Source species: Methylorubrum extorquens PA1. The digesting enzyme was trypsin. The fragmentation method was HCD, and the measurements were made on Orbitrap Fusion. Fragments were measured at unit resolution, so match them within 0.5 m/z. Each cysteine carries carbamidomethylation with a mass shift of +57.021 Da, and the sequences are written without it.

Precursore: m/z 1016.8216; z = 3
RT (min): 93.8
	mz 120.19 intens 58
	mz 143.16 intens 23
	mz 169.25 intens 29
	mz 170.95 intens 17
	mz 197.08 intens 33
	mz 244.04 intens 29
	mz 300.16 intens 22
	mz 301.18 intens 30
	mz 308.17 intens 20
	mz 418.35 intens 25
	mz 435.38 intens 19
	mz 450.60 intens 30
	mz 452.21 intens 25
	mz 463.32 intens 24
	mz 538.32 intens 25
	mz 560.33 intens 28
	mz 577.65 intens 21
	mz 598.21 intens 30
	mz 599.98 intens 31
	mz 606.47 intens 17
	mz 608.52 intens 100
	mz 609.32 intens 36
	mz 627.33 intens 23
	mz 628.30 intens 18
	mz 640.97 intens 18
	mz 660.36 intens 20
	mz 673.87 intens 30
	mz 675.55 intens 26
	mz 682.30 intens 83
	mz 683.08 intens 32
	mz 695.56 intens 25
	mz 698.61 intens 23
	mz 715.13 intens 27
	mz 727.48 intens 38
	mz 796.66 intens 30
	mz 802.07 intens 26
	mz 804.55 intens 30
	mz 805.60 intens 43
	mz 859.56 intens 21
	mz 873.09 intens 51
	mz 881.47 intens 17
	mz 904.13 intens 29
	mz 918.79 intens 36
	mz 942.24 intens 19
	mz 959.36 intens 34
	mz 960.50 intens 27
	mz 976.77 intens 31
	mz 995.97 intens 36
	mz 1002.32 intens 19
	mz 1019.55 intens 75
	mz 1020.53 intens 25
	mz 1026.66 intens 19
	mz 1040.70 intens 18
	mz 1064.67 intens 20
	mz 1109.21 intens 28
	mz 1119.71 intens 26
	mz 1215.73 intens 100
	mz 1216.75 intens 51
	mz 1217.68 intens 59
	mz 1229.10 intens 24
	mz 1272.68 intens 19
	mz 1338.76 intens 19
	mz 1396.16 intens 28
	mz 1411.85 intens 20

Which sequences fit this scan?
1. GLEYYTGPVYEAELTFPVTNEDGQTVR: confident, 99%

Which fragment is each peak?
imm(F) (120.19), a2+ (143.16), b3+ (300.16), a4+ (435.38), b4+ (463.32), y11++ (608.52), y6+ (675.55), b6+ (727.48), y7+ (804.55), b8+ (881.47), y9+ (1019.55), y9+ 13C (1020.53), y11+ (1215.73), y11+ 13C (1216.75), b11+ (1272.68)

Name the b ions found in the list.
b3, b4, b6, b8 and b11.

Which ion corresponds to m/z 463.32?
The ion at m/z 463.32 is b4+, corresponding to the first 4 residues (GLEY), charge 1+.

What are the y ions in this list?
y6, y7, y9 and y11.

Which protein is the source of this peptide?
Histidine--tRNA ligase (hisS, A0AAX3WJ73), residues 309 to 335.